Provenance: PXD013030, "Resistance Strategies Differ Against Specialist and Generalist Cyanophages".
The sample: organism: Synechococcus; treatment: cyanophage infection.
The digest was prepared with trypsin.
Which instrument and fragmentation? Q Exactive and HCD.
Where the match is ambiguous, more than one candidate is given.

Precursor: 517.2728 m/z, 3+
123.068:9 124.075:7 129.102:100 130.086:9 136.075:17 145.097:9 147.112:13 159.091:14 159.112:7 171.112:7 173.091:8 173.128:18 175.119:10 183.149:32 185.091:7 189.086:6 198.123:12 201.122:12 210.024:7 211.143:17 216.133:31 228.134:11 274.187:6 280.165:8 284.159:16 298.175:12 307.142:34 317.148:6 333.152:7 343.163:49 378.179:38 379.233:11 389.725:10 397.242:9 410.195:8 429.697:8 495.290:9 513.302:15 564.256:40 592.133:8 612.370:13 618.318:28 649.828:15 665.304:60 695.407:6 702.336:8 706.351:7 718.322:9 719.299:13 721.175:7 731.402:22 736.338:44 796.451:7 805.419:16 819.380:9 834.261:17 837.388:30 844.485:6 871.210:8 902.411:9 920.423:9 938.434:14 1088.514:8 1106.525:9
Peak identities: 147.112: y1, 307.142: y2, 378.179: y3, 564.256: y4, 665.304: y5, 333.152: y5++, 736.338: y6, 837.388: y7, 938.434: y8, 216.133: b2, 513.302: b5, 612.370: b6, 129.102: y1-H2O, 130.086: y1-NH3, 819.380: y7-H2O, 410.195: y7-H2O++, 920.423: y8-H2O, 1106.525: y10-H2O, 198.123: b2-H2O, 495.290: b5-H2O, 298.175: b6-NH3++, 695.407: b7-H2O, 796.451: b8-H2O, 145.097: int. TA-CO, 173.091: int. TA, 173.128: int. IS-CO, 183.149: int. PI-CO, 201.122: int. IS, 211.143: int. PI, 397.242: int. PISV, 159.091: immonium W
Rank 1: SKPISVTTATWAC[+57.0215]K [0.99]
Modifications: carbamidomethylation on C13 | Chemical formula: C68H112N18O21S | Mass error: -0.3 ppm | Measured neutral mass: 1548.797 Da